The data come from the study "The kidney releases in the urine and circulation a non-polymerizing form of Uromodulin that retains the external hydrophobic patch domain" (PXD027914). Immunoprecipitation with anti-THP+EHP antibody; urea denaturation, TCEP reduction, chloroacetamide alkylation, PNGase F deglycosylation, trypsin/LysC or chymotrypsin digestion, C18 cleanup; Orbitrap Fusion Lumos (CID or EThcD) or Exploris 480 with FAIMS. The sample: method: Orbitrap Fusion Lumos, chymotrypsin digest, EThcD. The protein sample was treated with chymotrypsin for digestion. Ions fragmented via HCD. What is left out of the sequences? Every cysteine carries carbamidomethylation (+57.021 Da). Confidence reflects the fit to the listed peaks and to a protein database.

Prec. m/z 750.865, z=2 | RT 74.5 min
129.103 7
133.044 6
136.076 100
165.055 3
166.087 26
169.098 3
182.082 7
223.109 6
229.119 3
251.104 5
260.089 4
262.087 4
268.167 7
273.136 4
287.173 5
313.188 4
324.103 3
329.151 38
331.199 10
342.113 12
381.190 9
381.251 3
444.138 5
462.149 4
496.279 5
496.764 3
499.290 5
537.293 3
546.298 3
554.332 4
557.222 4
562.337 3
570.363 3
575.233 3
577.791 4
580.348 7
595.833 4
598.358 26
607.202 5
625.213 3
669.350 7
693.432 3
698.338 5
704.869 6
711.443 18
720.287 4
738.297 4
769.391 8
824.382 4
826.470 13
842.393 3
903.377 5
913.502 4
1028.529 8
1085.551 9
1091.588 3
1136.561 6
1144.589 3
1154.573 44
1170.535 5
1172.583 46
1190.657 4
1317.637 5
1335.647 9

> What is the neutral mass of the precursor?
Take the m/z, subtract 1.00728, multiply what remains by 2, and you get 1499.715 Da.

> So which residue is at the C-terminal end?
Phenylalanine [F].

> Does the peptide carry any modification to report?
None to report.

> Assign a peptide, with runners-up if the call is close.
KTTPAVLDSDGSYF, 99%

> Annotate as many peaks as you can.
y1+ = 166.087, y2+ = 329.151, y8+ = 903.377, y11+ = 1170.535, b3+ = 331.199, b5+ = 499.290, b6+ = 598.358, b7+ = 711.443, b8+ = 826.470, b9+ = 913.502, b10+ = 1028.529, b11+ = 1085.551, b12+ = 1172.583, b13+ = 1335.647, b3-H2O+ = 313.188, b6-H2O+ = 580.348, b7-H2O+ = 693.432, b12-H2O+ = 1154.573, b12-H2O++ = 577.791, b13-H2O+ = 1317.637, a6+ = 570.363, a12+ = 1144.589, PA internal = 169.098, SY-CO internal = 223.109, LD internal = 229.119, SY internal = 251.104, SDG internal = 260.089, PAV internal = 268.167, PAVL internal = 381.251, PAVLD internal = 496.279, imm. Y = 136.076

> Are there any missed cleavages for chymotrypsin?
2, after L7 and Y13.

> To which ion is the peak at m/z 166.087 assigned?
Peak at m/z 166.087, assigned y1+: the last residue (F), charge 1+.